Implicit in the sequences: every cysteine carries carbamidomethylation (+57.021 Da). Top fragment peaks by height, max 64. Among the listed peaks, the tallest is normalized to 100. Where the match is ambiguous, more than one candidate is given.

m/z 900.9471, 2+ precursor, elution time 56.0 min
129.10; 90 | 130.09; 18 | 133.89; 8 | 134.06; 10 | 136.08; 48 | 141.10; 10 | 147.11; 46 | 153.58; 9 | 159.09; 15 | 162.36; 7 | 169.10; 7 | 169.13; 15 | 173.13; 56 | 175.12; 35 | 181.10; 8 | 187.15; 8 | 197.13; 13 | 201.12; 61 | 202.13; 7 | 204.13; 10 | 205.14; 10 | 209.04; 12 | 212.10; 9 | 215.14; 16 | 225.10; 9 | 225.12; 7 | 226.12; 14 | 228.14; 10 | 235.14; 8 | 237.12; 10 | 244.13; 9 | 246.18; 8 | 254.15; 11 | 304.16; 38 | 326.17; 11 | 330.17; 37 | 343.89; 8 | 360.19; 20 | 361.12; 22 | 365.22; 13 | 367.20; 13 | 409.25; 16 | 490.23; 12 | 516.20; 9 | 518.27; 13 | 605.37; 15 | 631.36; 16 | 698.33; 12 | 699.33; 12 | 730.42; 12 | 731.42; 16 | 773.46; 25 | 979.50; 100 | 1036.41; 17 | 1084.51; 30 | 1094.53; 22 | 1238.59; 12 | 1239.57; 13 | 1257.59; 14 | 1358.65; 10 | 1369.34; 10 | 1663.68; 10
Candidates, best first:
1) TVEITYDPALAHADER	near certain
Mods: none
Elemental formula: C78H121N21O28
Mass error: +5.9 ppm
Matched intensity: 40%
Cleavages seen: 10 of 15
Source protein: Uncharacterized protein (KsCSTR_22530, Q1Q3E3)
Residues: 187-202
Species: Kuenenia stuttgartiensis
Measured neutral mass: 1799.880 Da
Ions assigned:
175.12  y1
304.16  y2
490.23  y4
698.33  y6
979.50  y9
1094.53  y10
1257.59  y11
1358.65  y12
201.12  b2
330.17  b3
1239.57  y11-H2O
173.13  a2
136.08  Y immonium
202.13  b2 isotope

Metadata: The study's record names Candidatus Kuenenia stuttgartensis and Candidatus Brocadia sapporoensis. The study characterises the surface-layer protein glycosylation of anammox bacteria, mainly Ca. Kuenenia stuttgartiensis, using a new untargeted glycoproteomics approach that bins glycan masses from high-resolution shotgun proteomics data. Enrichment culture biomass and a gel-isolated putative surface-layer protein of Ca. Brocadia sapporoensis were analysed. Experimental condition: material: enrichment culture biomass. Proteins were subjected to digestion with trypsin. Acquisition: HCD on Q Exactive.